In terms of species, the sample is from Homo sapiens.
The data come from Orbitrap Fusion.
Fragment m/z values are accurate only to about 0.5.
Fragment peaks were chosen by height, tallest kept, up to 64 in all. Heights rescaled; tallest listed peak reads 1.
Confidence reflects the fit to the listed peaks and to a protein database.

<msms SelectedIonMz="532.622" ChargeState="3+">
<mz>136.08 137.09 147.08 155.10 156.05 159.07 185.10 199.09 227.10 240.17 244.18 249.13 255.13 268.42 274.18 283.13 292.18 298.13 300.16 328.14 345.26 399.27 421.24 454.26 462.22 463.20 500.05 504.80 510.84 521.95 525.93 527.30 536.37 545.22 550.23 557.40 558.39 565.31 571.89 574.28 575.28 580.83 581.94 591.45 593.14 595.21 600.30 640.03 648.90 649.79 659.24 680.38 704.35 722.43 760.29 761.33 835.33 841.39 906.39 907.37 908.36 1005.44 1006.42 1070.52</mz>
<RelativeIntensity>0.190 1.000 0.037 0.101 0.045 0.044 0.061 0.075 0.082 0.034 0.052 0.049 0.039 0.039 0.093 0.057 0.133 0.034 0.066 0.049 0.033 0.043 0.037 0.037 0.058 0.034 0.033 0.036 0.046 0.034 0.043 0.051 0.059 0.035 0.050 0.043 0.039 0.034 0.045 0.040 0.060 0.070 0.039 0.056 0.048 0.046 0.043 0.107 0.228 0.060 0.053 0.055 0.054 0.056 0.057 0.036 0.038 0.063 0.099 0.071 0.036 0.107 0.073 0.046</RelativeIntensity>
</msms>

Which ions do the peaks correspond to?
136.08 [immonium Y]; 137.09 [y1-H2O]; 155.10 [y1]; 199.09 [b3++]; 274.18 [y2-H2O]; 283.13 [b2-NH3]; 292.18 [y2]; 300.16 [b2]; 421.24 [y7++]; 462.22 [y4]; 575.28 [y5]; 600.30 [y10++]; 640.03 [y11-H2O++]; 648.90 [y11++]; 704.35 [y6]; 841.39 [y7]; 1070.52 [y9]

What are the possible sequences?
YK[Label:13C(6)15N(2)]PETQHELAVHK[Label:13C(6)15N(2)] (high)